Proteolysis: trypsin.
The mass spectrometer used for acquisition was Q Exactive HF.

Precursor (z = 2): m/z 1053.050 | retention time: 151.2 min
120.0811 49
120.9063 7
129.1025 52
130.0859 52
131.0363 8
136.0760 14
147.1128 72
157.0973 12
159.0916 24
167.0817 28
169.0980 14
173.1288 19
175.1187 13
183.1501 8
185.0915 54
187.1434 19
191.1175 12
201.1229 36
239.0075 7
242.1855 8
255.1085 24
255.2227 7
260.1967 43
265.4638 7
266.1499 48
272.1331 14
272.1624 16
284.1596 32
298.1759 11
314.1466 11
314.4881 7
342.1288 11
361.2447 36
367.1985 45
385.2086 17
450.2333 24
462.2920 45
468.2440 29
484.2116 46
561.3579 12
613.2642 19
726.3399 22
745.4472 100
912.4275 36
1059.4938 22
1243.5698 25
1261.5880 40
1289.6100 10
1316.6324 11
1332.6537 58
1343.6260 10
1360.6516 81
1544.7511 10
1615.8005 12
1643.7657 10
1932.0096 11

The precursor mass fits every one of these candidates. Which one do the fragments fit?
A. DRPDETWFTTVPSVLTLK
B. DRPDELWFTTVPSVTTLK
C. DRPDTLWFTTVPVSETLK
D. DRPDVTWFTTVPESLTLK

The answer is B, DRPDELWFTTVPSVTTLK.

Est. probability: 99%
Identified fragments: 120.0811 (Imm-F) | 129.1025 (y1-H2O) | 130.0859 (y1-NH3) | 147.1128 (y1) | 157.0973 (int. PS-CO) | 159.0916 (Imm-W) | 167.0817 (int. PS-H2O) | 173.1288 (int. TV-CO) | 185.0915 (int. PS) | 201.1229 (int. TV) | 242.1855 (y2-H2O) | 255.1085 (b2-NH3) | 260.1967 (y2) | 266.1499 (int. VPS-H2O) | 272.1331 (b2) | 284.1596 (int. VPS) | 298.1759 (int. TVP) | 342.1288 (int. PDE) | 361.2447 (y3) | 385.2086 (int. TVPS) | 462.2920 (y4) | 484.2116 (b4) | 561.3579 (y5) | 613.2642 (b5) | 726.3399 (b6) | 745.4472 (y7) | 912.4275 (b7) | 1059.4938 (b8) | 1243.5698 (b10-H2O) | 1261.5880 (b10) | 1332.6537 (a11) | 1343.6260 (b11-NH3) | 1360.6516 (b11) | 1544.7511 (b13)